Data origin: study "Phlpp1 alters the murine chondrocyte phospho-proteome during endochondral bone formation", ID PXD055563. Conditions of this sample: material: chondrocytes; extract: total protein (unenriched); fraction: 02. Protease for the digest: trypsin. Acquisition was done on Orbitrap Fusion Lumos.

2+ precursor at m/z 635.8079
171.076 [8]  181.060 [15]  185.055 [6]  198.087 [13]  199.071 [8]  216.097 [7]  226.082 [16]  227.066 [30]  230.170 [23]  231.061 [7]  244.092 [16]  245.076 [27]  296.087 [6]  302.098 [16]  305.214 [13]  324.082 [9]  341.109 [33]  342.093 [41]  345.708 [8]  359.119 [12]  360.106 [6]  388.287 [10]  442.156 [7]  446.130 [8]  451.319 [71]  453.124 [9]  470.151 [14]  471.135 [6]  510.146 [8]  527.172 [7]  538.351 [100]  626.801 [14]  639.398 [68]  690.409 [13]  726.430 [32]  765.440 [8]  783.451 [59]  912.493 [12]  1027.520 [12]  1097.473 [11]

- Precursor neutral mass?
  Neutral mass = 2 × (m/z − 1.00728) = 1269.601 Da.

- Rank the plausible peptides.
  QDDEGSTSK(tmtpro)
Reliability: 0.99
Runners-up: nothing close

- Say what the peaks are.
  451.319 = y(1), 538.351 = y(2), 639.398 = y(3), 726.430 = y(4), 783.451 = y(5), 912.493 = y(6), 1027.520 = y(7), 244.092 = b(2), 359.119 = b(3), 765.440 = y(5)-H2O, 226.082 = b(2)-H2O, 227.066 = b(2)-NH3, 341.109 = b(3)-H2O, 342.093 = b(3)-NH3, 470.151 = b(4)-H2O, 471.135 = b(4)-NH3, 527.172 = b(5)-H2O, 216.097 = a(2), 626.801 = prec-H2O²⁺, 231.061 = internal DD, 245.076 = internal DE, 302.098 = internal DEG, 360.106 = internal DDE, 305.214 = whole tag

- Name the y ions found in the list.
  y1, y2, y3, y4, y5, y6 and y7.